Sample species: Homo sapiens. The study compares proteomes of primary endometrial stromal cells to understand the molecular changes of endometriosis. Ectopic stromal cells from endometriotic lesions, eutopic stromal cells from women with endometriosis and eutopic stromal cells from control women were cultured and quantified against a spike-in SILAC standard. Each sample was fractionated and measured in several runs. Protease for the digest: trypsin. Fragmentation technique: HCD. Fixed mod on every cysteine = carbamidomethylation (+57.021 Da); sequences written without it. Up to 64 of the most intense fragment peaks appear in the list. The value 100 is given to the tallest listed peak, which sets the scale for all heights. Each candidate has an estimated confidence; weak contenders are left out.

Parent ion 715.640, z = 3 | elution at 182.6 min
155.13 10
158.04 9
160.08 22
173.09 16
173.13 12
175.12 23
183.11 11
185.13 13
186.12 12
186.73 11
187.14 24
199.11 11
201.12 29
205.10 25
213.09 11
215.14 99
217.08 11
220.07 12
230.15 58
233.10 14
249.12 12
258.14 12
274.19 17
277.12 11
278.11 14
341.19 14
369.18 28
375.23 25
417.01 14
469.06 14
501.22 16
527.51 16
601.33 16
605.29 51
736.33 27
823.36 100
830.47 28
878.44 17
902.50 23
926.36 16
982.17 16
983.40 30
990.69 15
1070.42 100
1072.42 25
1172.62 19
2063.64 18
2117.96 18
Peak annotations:
175.12 → y1+ +R
274.19 → y2+ +V
375.23 → y3+ +T
605.29 → y5+ +DD
736.33 → y6+ +M
823.36 → y7+ +S
983.40 → y8+ +C
1070.42 → y9+ +S
233.10 → b2+ +MT
205.10 → a2+
Match: MTVDESGQ[+0.9840]LISCSMDDTVR
Assignment confidence: strong, 90%
Lower-ranked matches: MTVDESGQLISCSMDDTVR isolated at M+1 [very weak, 10%]
A deamidated peptide is hard to tell from a heavier isotope of the unmodified one.
PTMs: deamidation on Q8; Formula: C84H141N23O36S3; Explained intensity: 36%; Cleavages seen: 9 of 18; Protein's organism: Homo sapiens; Stretches of unproven order: M1-T2, V3-I10